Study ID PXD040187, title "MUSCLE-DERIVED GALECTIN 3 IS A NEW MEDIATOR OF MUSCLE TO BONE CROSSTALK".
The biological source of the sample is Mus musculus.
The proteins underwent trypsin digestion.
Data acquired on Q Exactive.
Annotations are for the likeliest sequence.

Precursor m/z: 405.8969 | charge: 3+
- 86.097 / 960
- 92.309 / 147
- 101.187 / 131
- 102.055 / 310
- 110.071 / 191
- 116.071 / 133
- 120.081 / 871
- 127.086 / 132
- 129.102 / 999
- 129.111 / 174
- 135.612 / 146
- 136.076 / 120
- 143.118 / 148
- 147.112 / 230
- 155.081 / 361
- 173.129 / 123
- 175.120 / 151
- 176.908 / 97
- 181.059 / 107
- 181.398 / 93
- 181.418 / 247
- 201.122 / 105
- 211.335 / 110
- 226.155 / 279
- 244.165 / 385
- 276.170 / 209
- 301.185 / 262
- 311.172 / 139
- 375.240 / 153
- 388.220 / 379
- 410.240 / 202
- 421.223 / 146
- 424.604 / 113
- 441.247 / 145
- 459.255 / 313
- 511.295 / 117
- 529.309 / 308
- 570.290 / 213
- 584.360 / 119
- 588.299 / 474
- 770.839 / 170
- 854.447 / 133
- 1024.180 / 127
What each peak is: y1 +K 147.112, y2 +P 244.165, y3 +G 301.185, y4 +S 388.220, y5 +A 459.255, y6 +E 588.299, y9²⁺ +PGV 421.223, b2 +FK 276.170, b3 +V 375.240, b5 +PG 529.309, y1-H2O 129.102, y2-H2O 226.155, y5-H2O 441.247, y6-H2O 570.290, b5-H2O 511.295, internal PG-CO 127.086, internal PG 155.081, immonium E 102.055, immonium F 120.081
Putative peptide: FKVPGVEASGPK - almost certain
Modifications: none
Chemical formula: C56H90N14O16
Monoisotopic mass: 1214.6659 Da
Error: +2.4 ppm
Matched intensity: 60%
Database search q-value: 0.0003